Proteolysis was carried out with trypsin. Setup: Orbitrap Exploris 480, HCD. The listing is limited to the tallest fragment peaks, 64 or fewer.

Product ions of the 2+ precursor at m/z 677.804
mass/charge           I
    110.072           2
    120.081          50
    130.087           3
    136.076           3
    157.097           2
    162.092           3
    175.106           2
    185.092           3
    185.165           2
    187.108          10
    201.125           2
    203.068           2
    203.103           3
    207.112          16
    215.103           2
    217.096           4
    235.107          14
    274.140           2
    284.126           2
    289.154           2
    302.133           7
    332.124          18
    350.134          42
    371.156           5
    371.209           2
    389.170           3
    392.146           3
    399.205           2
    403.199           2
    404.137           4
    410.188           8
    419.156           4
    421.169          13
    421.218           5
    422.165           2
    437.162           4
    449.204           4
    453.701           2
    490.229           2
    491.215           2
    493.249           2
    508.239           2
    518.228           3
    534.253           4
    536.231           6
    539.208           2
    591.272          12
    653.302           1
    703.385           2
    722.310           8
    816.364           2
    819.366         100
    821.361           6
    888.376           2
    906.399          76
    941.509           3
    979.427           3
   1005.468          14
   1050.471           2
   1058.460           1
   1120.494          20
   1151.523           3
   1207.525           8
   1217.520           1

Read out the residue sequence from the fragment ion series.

Precursor at m/z 677.804 and 2+, hence neutral mass 1353.593 Da.

The y-ion series, read from the C-terminus, with a start of 19.018 (water plus a proton):
y 421.169: +402.151 = a gap (residues unknown)
y 534.253: +113.084 = L/I
y 591.272: +57.019 = G
y 722.310: +131.038 = M
y 819.366: +97.056 = P
y 906.399: +87.033 = S
y 1005.468: +99.069 = V
y 1120.494: +115.026 = D
y 1207.525: +87.031 = S
From the last y ion to the whole peptide (MH+): 147.08 = F

Here is the b series, read from the N-terminus and starting from a proton (1.007):
b2 235.107: +234.100 = a gap that could be A + Y, or F + S, or H + P
b3 350.134: +115.027 = D
b4 449.204: +99.070 = V
b5 536.231: +87.027 = S

So far the sequence reads FSDVSPMGL[gap 402.151], with masses in place of the unread parts. Mass does not tell L from I, so L stands for either.

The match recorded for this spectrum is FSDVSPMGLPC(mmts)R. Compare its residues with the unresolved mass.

Gap 402.151 -> PC(mmts)R (402.151)
Whole peptide: calculated 1353.588 Da, measured 1353.593.

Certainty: 0.99
Peak annotations: 421.169: y3 +PC(mmts)R; 534.253: y4 +L; 591.272: y5 +G; 722.310: y6 +M; 819.366: y7 +P; 410.188: y7^2; 906.399: y8 +S; 453.701: y8^2; 1005.468: y9 +V; 1120.494: y10 +D; 1207.525: y11 +S; 235.107: b2 +FS; 350.134: b3 +D; 449.204: b4 +V; 536.231: b5 +S; 404.137: y3-NH3; 217.096: b2-H2O; 332.124: b3-H2O; 518.228: b5-H2O; 207.112: a2; 508.239: a5; 157.097: SP-CO internal; 185.092: SP internal; 187.108: VS internal; 203.068: SD internal; 215.103: DV internal; 284.126: SDV-H2O internal; 302.133: SDV internal; 389.170: SDVS internal; 399.205: PMGL internal; 120.081: imm(F)